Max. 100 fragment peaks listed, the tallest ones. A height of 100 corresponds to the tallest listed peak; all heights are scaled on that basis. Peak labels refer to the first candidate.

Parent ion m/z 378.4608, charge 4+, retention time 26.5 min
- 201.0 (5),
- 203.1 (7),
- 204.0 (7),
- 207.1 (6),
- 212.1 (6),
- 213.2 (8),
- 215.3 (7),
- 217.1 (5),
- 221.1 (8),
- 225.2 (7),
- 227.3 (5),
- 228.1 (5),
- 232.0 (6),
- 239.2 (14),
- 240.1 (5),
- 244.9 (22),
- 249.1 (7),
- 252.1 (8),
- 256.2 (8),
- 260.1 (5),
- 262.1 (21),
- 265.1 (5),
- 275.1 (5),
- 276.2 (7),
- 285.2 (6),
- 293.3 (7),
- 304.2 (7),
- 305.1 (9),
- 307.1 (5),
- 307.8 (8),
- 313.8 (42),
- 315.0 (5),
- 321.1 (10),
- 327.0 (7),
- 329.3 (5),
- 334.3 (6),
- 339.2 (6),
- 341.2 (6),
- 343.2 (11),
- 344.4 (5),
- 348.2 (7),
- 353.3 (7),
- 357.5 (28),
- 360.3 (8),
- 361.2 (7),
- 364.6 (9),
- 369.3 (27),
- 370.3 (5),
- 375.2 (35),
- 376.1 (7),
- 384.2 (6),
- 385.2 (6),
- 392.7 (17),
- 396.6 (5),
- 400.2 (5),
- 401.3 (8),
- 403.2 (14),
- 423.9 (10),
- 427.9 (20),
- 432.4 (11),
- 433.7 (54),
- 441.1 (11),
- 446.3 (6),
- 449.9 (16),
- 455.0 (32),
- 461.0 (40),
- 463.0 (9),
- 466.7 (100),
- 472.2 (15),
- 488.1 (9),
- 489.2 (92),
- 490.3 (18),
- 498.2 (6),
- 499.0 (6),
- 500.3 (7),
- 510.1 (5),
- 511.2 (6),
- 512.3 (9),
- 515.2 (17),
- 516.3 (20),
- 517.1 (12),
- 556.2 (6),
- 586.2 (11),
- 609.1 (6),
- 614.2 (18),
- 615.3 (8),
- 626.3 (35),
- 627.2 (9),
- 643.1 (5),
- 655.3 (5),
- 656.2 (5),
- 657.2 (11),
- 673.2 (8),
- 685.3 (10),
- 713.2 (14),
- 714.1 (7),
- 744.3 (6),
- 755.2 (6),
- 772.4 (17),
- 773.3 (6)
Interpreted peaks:
y12+++	466.7
y4	489.2
y11+++	433.7
y5++	313.8
y3	375.2
y5	626.3
y6++	357.5
y2	262.1
b4	516.3
y4 M+1	490.3
y7++	392.7
y8++	449.9
y4-NH3	472.2
b6++	364.6
b9++	512.3
y5 M+1	627.2
b2	213.2
y3 M+1	376.1
a3	341.2
Best match: LVRFPNASHNLSR - confident
Modified residues: none; Molecular formula: C66H107N23O18; Calculated monoisotopic mass: 1509.8164 Da; Precursor mass error: -1.6 ppm; Intensity explained: 43%; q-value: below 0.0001; Protein: Uncharacterized peptidase YuxL (yuxL, P39839); Species: Bacillus subtilis; Observed mass: 1509.814 Da; Order not shown by the fragments: R3-F4, S12-R13

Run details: Sampled organism(s): Bacillus subtilis subsp. subtilis NCIB 3610 = ATCC 6051 = DSM 10. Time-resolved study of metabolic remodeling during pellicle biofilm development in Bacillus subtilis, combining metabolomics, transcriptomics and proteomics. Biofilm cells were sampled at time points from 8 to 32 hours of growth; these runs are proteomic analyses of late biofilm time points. Sample conditions: strain: NCIB 3610; material: pellicle biofilm cells; time: 28 h. Peptides were generated by digestion with trypsin. Fragmentation was done with HCD. Fragments were measured at unit resolution, so match them within 0.5 m/z.